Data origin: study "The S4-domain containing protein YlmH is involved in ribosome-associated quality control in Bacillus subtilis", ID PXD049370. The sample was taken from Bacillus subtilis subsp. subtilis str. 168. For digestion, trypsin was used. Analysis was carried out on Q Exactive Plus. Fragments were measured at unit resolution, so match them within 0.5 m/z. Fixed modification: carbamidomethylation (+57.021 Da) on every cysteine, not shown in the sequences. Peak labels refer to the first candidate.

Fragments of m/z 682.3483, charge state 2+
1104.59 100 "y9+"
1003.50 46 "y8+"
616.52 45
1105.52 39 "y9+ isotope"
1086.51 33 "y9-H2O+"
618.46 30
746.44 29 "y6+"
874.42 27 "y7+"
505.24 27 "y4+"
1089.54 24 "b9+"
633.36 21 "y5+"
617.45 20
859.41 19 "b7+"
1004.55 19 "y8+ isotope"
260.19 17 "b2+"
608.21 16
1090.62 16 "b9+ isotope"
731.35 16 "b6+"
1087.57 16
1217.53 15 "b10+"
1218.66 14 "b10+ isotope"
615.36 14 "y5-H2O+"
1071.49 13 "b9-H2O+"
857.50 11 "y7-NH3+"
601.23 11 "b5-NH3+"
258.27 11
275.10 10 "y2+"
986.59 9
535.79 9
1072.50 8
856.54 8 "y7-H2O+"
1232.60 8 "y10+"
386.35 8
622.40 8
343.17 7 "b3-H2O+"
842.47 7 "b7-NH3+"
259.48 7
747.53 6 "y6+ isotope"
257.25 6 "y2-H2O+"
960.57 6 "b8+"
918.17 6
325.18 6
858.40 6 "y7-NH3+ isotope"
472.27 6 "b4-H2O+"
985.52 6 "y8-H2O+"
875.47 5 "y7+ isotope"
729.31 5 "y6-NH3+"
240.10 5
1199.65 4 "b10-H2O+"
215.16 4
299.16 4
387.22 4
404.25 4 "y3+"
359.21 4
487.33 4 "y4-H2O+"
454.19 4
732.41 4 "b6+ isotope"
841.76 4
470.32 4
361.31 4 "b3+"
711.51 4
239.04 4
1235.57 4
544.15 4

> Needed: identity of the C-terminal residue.
It is lysine (K).

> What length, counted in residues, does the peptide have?
Residues: 11.

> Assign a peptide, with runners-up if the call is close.
MKTEQLQTEQK
How sure: 99%

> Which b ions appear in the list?
b2, b3, b6, b7, b8, b9 and b10.

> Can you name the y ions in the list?
y2, y3, y4, y5, y6, y7, y8, y9 and y10.